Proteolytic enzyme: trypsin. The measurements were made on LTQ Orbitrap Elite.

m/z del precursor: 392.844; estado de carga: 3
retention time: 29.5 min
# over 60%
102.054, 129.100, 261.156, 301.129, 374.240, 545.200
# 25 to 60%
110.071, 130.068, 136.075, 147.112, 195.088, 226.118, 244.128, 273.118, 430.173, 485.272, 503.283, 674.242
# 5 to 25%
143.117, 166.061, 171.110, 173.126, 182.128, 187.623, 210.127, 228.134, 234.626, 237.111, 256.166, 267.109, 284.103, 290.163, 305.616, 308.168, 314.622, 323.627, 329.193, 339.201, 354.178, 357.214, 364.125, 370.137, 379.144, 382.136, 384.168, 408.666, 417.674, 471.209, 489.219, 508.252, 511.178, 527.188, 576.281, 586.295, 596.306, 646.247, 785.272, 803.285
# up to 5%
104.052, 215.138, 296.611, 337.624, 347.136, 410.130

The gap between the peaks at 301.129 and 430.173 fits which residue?
The gap comes to 129.044. The residue that fits is glutamate (E), residue mass 129.043.

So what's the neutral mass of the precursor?
Computed: 1175.510 Da. Method: (m/z − 1.00728) × 3.

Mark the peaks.
102.054 immonium E
110.071 immonium H
136.075 immonium Y
147.112 y1
187.623 y3++
228.134 int LN
244.128 y2-NH3
261.156 y2
267.109 int HE
301.129 b2
337.624 b5++
357.214 y3-NH3
364.125 int HED-H2O
374.240 y3
382.136 int HED
430.173 b3
485.272 y4-H2O
503.283 y4
511.178 int HEDE
527.188 b4-H2O
545.200 b4
646.247 a5
674.242 b5
785.272 b6-H2O
803.285 b6

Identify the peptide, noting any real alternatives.
1) YHEDEELNK, 99%

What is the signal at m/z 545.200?
Peak at m/z 545.200, assigned b4: the first 4 residues (YHED), charge 1+.

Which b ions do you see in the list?
b2, b3, b4, b5 and b6.